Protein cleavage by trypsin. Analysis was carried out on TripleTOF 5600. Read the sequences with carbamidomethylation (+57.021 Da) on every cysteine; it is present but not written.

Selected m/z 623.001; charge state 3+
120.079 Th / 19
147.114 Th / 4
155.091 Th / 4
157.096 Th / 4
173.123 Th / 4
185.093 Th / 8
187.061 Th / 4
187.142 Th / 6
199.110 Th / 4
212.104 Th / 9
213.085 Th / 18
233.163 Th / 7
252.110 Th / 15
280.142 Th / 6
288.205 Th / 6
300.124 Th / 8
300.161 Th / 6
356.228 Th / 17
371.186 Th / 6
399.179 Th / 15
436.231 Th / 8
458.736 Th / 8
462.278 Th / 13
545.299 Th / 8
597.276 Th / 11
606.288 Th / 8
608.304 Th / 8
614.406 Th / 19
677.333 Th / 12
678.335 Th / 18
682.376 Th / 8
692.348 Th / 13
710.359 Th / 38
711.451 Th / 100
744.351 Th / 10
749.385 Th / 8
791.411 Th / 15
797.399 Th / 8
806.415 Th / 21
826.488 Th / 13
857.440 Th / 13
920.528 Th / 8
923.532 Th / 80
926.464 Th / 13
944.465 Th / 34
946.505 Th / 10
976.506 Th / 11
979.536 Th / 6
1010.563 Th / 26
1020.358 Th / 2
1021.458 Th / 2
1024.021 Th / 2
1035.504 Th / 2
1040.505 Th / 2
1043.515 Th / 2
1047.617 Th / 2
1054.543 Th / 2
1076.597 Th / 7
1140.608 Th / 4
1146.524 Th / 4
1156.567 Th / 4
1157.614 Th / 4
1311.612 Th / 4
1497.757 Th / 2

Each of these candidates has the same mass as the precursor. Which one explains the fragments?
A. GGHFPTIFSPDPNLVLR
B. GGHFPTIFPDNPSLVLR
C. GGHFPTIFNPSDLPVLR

Option A. Count the b and y ions that match: 15 for A, 8 for B and 9 for C.

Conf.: very strong
Interpreted peaks: 288.205 y2, 614.406 y5, 711.451 y6, 356.228 y6 2+, 826.488 y7, 923.532 y8, 462.278 y8 2+, 1010.563 y9, 1157.614 y10, 252.110 b3, 399.179 b4, 597.276 b6, 710.359 b7, 857.440 b8, 944.465 b9, 1140.608 y10-NH3, 692.348 b7-H2O, 926.464 b9-H2O, 371.186 a4, 157.096 int SP-CO, 185.093 int SP, 199.110 int PT, 212.104 int PN, 213.085 int PD, 120.079 Imm-F